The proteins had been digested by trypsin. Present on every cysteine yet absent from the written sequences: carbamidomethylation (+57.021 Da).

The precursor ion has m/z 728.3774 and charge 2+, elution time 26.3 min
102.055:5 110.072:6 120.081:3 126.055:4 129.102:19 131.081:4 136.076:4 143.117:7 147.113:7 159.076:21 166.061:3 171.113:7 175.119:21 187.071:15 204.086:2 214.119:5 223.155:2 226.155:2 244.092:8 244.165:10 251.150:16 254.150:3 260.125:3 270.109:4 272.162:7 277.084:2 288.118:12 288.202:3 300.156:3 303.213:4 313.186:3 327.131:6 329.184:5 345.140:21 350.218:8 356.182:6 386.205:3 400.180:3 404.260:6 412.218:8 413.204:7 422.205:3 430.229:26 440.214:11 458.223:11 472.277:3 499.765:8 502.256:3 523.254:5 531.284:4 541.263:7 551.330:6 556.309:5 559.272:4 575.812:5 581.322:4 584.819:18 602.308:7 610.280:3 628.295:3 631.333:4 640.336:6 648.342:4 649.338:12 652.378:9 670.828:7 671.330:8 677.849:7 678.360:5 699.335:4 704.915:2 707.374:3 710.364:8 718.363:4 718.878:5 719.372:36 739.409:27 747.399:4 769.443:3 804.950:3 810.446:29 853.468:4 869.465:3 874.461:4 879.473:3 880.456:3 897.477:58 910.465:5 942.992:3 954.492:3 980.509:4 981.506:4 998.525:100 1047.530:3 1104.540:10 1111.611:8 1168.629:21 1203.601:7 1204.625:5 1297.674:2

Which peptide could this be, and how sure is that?
- TGEGLTSASTFTKR 99%

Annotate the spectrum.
[(102.055, "immonium E"), (120.081, "immonium F"), (131.081, "a2"), (143.117, "int(GL-28)"), (159.076, "b2"), (171.113, "int(GL)"), (175.119, "y1"), (187.071, "int(GE)"), (244.092, "int(GEG)"), (254.150, "int(GLT-18)"), (260.125, "a3"), (270.109, "b3-18"), (272.162, "int(GLT)"), (288.118, "b3"), (300.156, "int(EGL)"), (303.213, "y2"), (327.131, "b4-18"), (345.140, "b4"), (404.260, "y3"), (430.229, "a5"), (440.214, "b5-18"), (458.223, "b5"), (499.765, "y9(2+)"), (541.263, "b6-18"), (551.330, "y4"), (556.309, "y10(2+)"), (559.272, "b6"), (575.812, "y11-18(2+)"), (584.819, "y11(2+)"), (628.295, "b7-18"), (640.336, "y12-18(2+)"), (649.338, "y12(2+)"), (652.378, "y5"), (677.849, "y13(2+)"), (699.335, "b8-18"), (719.372, "p-18(2+)"), (739.409, "y6"), (810.446, "y7"), (879.473, "y8-18"), (880.456, "y8-17"), (897.477, "y8"), (980.509, "y9-18"), (981.506, "y9-17"), (998.525, "y9"), (1111.611, "y10"), (1168.629, "y11"), (1297.674, "y12")]

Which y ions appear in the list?
y1, y2, y3, y4, y5, y6, y7, y8, y9, y10, y11, y12 and y13.

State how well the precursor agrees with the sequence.
Error +2.6 ppm vs. calculated m/z 728.3755.

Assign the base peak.
m/z 998.525 is labelled y9, which refers to the last 9 residues (TSASTFTKR), charge 1+.